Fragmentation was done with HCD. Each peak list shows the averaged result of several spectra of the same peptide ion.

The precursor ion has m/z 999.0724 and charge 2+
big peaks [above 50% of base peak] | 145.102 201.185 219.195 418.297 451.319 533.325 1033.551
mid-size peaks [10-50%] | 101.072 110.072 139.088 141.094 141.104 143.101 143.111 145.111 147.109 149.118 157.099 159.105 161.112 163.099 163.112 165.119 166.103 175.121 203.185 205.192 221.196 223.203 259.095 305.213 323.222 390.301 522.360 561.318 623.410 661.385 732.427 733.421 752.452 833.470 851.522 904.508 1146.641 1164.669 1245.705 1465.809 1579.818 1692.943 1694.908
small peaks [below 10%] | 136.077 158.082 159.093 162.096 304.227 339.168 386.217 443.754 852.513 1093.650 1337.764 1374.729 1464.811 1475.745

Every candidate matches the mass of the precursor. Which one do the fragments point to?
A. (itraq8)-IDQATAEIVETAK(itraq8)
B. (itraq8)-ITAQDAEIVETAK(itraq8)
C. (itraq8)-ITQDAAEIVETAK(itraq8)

Choose A, (itraq8)-IDQATAEIVETAK(itraq8). Matched b and y ions by option: 19 for A, 16 for B and 16 for C.

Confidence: 99%
Ions assigned:
m/z 451.319: y1+
m/z 522.360: y2+
m/z 623.410: y3+
m/z 752.452: y4+
m/z 851.522: y5+
m/z 1093.650: y7+
m/z 1164.669: y8+
m/z 1464.811: y11+
m/z 1579.818: y12+
m/z 418.297: b1+
m/z 533.325: b2+
m/z 661.385: b3+
m/z 732.427: b4+
m/z 833.470: b5+
m/z 904.508: b6+
m/z 1033.551: b7+
m/z 1146.641: b8+
m/z 1245.705: b9+
m/z 1374.729: b10+
m/z 390.301: a1+
m/z 101.072: Imm-Q
m/z 305.213: whole tag
m/z 733.421: b4+ isotope
m/z 852.513: y5+ isotope
m/z 1465.809: y11+ isotope